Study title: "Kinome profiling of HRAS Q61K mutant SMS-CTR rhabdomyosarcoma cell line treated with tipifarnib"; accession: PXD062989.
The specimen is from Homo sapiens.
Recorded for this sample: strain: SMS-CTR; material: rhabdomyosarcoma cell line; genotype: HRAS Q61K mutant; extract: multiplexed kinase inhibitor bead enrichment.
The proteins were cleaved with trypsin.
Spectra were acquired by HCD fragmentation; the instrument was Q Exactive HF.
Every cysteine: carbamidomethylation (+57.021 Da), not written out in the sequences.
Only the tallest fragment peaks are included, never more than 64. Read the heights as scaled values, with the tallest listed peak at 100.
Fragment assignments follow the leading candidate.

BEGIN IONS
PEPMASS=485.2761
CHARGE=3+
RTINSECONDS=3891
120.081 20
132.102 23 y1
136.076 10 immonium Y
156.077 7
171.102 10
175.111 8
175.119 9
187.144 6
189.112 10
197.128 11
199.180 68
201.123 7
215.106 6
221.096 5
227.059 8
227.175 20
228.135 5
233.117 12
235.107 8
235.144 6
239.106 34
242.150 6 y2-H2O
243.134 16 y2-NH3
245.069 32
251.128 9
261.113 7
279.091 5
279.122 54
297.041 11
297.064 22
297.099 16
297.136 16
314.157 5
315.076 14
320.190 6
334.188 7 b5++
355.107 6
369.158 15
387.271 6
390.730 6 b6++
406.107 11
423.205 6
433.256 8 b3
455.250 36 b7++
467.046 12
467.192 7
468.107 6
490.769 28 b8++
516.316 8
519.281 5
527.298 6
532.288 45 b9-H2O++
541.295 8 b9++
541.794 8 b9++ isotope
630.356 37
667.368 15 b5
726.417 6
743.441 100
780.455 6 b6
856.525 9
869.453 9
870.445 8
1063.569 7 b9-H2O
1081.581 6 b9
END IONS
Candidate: YLRPHLEATLQL
Estimated confidence: 99%
Also possible: none
Modifications: none; Molecular formula: C67H108N18O18; Matched intensity: 25%; Bonds covered: 7 of 11; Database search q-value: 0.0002; Protein's organism: Homo sapiens; Observed mass: 1452.806 Da; Order not fixed by the main ion series: Y1-R3, P4-H5, L10-Q11